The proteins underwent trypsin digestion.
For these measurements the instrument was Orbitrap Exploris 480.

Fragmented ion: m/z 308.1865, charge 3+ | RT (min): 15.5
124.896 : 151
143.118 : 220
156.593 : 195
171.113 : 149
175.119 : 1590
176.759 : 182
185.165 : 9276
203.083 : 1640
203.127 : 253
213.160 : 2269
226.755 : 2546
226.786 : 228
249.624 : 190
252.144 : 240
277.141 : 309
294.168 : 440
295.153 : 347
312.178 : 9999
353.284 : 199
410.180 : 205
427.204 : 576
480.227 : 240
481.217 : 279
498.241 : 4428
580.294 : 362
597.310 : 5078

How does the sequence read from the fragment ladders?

The 3+ precursor ion, m/z 308.1865, has neutral mass 921.538 Da.

y series, read from the C-terminus, starting from water plus a proton (19.018):
y1 175.119: +156.101 = R
y2 312.178: +137.059 = H
y3 427.204: +115.026 = D
y4 498.241: +71.037 = A
y5 597.310: +99.069 = V
What is left from the last y ion to MH+: 325.23 = a gap of unknown composition

From these steps alone: (325.23 Da)VADHR.

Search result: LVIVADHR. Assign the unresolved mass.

LVI accounts for the 325.23 gap (calc. 325.237).
Calculated mass 921.540 Da; observed 921.538 Da.

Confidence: very high
Peaks accounted for: 312.178 y2 | 185.165 a2 | 597.310 y5 | 498.241 y4 | 213.160 b2 | 175.119 y1 | 427.204 y3 | 294.168 y2-H2O | 295.153 y2-NH3 | 481.217 y4-NH3 | 480.227 y4-H2O | 143.118 int. VA-CO | 410.180 y3-NH3 | 156.593 y2^2+ | 249.624 y4^2+ | 171.113 int. VA